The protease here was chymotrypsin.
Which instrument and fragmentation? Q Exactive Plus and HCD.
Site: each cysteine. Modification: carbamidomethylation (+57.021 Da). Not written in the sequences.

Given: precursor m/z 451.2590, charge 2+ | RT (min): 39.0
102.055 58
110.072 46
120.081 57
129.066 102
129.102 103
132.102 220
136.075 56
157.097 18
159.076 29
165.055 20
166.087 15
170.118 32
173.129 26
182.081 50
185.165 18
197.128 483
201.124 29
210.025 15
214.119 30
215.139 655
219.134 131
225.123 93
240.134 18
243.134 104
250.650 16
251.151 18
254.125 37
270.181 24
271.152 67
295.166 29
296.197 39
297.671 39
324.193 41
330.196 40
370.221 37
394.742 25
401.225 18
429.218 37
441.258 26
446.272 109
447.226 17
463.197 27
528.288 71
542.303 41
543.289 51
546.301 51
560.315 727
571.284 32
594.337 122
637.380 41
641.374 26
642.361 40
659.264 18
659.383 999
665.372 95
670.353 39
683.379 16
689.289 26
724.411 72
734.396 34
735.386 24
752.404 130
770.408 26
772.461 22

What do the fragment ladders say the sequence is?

The precursor ion (m/z 451.2590, charge 2+) has a neutral mass of 900.503 Da.

y fragments, read from the C-terminus, starting with one water and one proton (19.018):
y1 132.102: +113.084 = L/I
y2 219.134: +87.032 = S
y4 446.272: +227.138 = possibly A + R, or L/I + N, or Q + V (order not shown)
y5 560.315: +114.043 = N
y6 659.383: +99.068 = V
y7 772.461: +113.078 = L/I
Intact peptide (MH+) less the final y ion: 129.05 = E

b-ion ladder, read starting at the N-terminus, from a single proton (1.007):
b2 243.134: +242.127 = possibly E + L/I, or K + N (order not shown)
b? 683.379: +440.245 = a gap that this step does not resolve
b? 770.408: +87.029 = S
Remaining mass between the last b ion and MH+ - H2O: 113.09 = L/I

Reading, N- to C-terminus: ELVN{227.138}SL (unresolved stretches are given as masses). Leu and Ile weigh the same, so both are written L.

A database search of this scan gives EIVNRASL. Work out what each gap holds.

RA weighs 227.138, for the gap of 227.138.
The peptide's calculated mass is 900.503 Da.

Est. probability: 99%
Peak annotations:
* 659.38 = y6
* 560.32 = y5
* 215.14 = a2
* 132.10 = y1
* 219.13 = y2
* 752.40 = b7-18
* 594.34 = b5-18
* 446.27 = y4
* 243.13 = b2
* 665.37 = b6-18
* 225.12 = b2-18
* 271.15 = NR internal
* 102.06 = a1
* 543.29 = y5-17
* 324.19 = b3-18
* 542.30 = y5-18
* 642.36 = y6-17
* 330.20 = y6^2
* 297.67 = b5-18^2
* 370.22 = VNR internal
* 429.22 = NRAS internal
* 214.12 = VN internal
* 201.12 = y2-18
* 159.08 = AS internal
* 641.37 = y6-18
* 441.26 = VNRA internal
* 770.41 = b7
* 772.46 = y7
* 683.38 = b6